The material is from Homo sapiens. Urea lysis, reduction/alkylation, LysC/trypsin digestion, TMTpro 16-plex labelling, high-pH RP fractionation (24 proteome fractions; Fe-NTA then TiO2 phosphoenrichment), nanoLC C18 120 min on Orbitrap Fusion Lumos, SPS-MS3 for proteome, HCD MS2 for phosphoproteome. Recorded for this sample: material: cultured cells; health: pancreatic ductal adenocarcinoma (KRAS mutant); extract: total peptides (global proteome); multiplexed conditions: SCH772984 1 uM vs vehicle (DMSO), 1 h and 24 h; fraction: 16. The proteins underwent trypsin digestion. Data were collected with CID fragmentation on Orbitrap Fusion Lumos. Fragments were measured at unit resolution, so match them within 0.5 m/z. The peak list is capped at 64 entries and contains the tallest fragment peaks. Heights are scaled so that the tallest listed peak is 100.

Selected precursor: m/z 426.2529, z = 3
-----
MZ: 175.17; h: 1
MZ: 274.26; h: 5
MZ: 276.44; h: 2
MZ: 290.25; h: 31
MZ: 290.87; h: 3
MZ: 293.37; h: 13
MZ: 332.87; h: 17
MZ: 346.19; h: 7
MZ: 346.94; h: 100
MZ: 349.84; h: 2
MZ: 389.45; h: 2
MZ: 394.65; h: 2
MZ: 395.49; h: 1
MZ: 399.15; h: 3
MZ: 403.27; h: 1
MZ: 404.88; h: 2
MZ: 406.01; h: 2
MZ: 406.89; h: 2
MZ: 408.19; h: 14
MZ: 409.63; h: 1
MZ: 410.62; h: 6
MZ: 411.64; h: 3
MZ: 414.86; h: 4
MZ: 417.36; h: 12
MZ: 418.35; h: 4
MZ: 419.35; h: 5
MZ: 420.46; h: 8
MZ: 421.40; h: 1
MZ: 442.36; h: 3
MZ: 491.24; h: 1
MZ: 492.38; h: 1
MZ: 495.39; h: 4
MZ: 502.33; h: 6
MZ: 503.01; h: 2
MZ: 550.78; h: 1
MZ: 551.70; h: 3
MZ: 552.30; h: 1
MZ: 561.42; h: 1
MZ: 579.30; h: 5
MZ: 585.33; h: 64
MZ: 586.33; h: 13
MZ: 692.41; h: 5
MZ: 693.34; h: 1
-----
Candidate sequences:
1. [+304.2071]-HHIPVVDR [99%]
Elemental formula: C51[13C]7H94N16[15N]2O14 | Monoisotopic mass: 1275.7372 Da | Share of listed intensity explained: 67% | Neutral mass: 1275.737 Da
Fragment matches: 585.33: y5 | 293.37: y5^2+ | 442.36: b1 | 579.30: b2 | 692.41: b3 | 346.94: b3^2+ | 290.25: y2 or b2^2+ | 420.46: precursor-18^3+ | 586.33: y5 isotope | 693.34: b3 isotope